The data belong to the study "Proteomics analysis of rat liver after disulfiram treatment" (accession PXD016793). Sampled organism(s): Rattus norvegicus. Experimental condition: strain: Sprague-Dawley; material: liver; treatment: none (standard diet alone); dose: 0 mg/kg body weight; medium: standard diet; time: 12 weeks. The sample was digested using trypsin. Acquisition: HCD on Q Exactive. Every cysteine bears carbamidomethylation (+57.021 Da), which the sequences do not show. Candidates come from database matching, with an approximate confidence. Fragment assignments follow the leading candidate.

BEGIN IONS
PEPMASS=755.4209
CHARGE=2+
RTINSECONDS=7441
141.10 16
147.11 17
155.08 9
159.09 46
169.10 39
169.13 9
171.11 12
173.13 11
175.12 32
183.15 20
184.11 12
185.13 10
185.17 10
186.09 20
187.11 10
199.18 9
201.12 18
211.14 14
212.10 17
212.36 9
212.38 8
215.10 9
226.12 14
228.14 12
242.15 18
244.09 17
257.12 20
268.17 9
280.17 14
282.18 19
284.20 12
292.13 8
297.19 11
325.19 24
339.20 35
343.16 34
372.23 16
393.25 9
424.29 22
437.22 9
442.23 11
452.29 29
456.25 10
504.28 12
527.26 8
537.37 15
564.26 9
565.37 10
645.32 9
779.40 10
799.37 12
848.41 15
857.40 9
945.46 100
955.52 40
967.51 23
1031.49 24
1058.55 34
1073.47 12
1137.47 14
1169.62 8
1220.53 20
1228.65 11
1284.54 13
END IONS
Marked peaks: 147.11 = y1, 848.41 = y7, 945.46 = y8, 1058.55 = y9, 1228.65 = y11, 169.10 = b2, 282.18 = b3, 339.20 = b4, 452.29 = b5, 565.37 = b6, 141.10 = a2, 424.29 = a5, 537.37 = a6, 242.15 = int ALG, 284.20 = int LGI
Putative peptide: PALGILPPENFVDK (0.99)
Molecular formula: C71H112N16O20 | Monoisotopic mass: 1508.8239 Da | Mass error: +2.2 ppm | Protein: 4-aminobutyrate aminotransferase, mitochondrial (Abat, P50554) | Species: Rattus norvegicus | Neutral mass: 1508.827 Da | Order taken from the database: P1-A2, P8-D13